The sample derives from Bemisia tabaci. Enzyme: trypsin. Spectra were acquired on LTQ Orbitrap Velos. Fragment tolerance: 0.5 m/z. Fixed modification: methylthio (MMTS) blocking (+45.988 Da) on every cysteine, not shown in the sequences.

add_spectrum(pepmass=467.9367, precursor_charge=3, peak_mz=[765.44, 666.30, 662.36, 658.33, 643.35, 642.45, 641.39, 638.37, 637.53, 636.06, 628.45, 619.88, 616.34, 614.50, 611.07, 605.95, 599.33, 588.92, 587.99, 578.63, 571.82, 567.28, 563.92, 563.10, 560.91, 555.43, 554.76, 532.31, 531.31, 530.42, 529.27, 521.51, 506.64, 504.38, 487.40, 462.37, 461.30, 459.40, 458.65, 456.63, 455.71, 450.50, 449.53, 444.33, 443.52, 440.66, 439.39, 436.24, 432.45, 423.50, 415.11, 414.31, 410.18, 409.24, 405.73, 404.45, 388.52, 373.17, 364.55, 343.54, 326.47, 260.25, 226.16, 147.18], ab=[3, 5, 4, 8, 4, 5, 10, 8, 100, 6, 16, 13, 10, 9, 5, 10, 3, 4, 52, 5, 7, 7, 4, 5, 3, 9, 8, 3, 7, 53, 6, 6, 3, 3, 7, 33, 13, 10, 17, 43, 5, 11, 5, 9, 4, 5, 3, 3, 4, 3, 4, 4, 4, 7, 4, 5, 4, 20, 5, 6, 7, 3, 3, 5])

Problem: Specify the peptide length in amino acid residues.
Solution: 12 amino acid residues.

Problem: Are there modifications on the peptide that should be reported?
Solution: No, nothing to report.

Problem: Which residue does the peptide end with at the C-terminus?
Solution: The residue is lysine (K).

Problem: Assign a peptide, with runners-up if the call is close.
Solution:
1. KVDLSDKENLIK	99%

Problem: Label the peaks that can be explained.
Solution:
ion	m/z
y(1)	147.18
y(2)	260.25
y(3)	373.17
y(4)	487.40
y(5)	616.34
y(9)++	530.42
y(10)++	587.99
y(11)++	637.53
b(6)	658.33
b(8)++	458.65
b(11)++ or y(11)-H2O++	628.45

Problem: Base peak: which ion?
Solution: m/z 637.53 is y(11)++: the last 11 residues (VDLSDKENLIK), charge 2+.

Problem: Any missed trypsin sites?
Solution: Missed sites: 2, after K1 and K7.

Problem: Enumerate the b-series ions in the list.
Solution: b6 and b8.

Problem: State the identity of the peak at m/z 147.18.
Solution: The ion y(1) accounts for m/z 147.18: the last residue (K), charge 1+.